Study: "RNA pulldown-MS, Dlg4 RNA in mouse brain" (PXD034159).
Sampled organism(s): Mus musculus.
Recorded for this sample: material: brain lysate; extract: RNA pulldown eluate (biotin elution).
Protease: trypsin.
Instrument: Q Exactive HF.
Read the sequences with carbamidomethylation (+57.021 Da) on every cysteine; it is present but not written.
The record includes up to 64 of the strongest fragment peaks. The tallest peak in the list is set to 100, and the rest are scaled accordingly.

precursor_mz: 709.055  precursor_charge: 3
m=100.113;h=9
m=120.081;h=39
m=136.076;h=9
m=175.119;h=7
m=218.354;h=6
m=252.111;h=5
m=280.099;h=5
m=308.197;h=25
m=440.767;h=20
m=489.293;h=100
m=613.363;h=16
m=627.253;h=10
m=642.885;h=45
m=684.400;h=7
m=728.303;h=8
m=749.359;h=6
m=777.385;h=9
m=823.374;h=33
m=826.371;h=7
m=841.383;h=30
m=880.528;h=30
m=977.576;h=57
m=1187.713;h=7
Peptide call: NHM(+15.99)DITIPPLPPVAPEVLR
Assignment confidence: 0.99
Modifications: oxidation on M3; Chemical formula: C96H157N25O27S; Share of listed intensity explained: 84%; Cleavages seen: 10 of 18; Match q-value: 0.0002; From protein: Constitutive coactivator of PPAR-gamma-like protein 2 (Fam120c, Q8C3F2); Protein positions: 586-604; Organism: Mus musculus; Stretches of unproven order: N1-H2, M3-I5, P9-L10, P12-V13, P15-L18
Peaks accounted for:
175.119	y1
252.111	b2
308.197	int(IPP)
440.767	y8^2
489.293	y9^2
613.363	y5
627.253	b5
642.885	y12^2
684.400	y6
728.303	b6
777.385	b7-CH4SO
823.374	b7-H2O
841.383	b7
880.528	y8
977.576	y9
1187.713	y11